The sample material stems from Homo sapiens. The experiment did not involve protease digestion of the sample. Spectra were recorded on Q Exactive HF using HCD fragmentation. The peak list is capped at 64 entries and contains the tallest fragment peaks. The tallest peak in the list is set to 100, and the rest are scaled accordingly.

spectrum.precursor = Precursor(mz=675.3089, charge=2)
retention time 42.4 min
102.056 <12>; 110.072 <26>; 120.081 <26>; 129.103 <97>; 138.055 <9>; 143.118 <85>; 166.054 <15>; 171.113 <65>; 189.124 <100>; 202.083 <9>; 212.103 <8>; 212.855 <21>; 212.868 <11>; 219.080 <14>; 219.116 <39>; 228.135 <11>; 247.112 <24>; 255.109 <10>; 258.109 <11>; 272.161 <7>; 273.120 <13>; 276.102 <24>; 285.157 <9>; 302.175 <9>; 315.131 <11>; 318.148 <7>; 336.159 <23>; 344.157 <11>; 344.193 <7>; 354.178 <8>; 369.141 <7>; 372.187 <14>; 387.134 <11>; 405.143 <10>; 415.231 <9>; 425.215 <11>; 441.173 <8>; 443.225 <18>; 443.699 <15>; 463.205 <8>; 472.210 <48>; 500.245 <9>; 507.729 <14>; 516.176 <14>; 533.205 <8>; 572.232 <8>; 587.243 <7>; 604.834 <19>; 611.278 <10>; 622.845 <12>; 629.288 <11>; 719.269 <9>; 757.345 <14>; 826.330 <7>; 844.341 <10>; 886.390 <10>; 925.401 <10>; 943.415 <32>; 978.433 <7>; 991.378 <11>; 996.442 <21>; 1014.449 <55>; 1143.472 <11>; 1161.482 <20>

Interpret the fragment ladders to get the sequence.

The precursor's neutral mass is 1348.603 Da, given m/z 675.3089 and charge 2+.

b series read N-terminus first; origin at a proton (1.007):
b2 171.113: +170.106 = a gap that may be A + V, or G + L/I (this step gives no order)
b3 228.135: +57.022 = G
b4 285.157: +57.022 = G
b5 372.187: +87.030 = S
b6 443.225: +71.038 = A
b7 500.245: +57.020 = G
b8 629.288: +129.043 = E
b9 757.345: +128.057 = Q
b10 886.390: +129.045 = E
b11 943.415: +57.025 = G
b12 1014.449: +71.034 = A
b13 1161.482: +147.033 = M(+15.99)
Delta mass, final b ion to full peptide (MH+ minus water): 170.12 = a gap that may be A + V, or G + L/I (this step gives no order)

Putting the steps together: <170.106>GGSAGEQEGAM(+15.99)<170.12>. This is not a full sequence.

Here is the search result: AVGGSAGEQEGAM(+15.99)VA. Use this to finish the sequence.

The gap of 170.106 is AV, calculated 170.106.
The gap of 170.12 is VA, calculated 170.106.
Its calculated mass is 1348.593 Da, and the precursor gives 1348.603.

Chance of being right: 99%
Assignments: 102.056 immonium E | 143.118 a2 | 171.113 b2 | 189.124 y2 | 202.083 internal-GGS | 219.080 internal-AM(+15.99) | 219.116 internal-M(+15.99)V-CO | 228.135 b3 | 247.112 internal-M(+15.99)V | 258.109 internal-EQ | 272.161 y3-CH4SO | 273.120 internal-GGSA | 276.102 internal-GAM(+15.99) | 285.157 b4 | 315.131 internal-GEQ | 318.148 y3-H2O | 336.159 y3 | 344.193 a5 | 354.178 b5-H2O | 372.187 b5 | 405.143 internal-EGAM(+15.99) | 415.231 a6 | 425.215 b6-H2O | 443.225 b6 | 500.245 b7 | 611.278 b8-H2O | 629.288 b8 | 757.345 b9 | 886.390 b10 | 925.401 b11-H2O | 943.415 b11 | 996.442 b12-H2O | 1014.449 b12 | 1143.472 b13-H2O | 1161.482 b13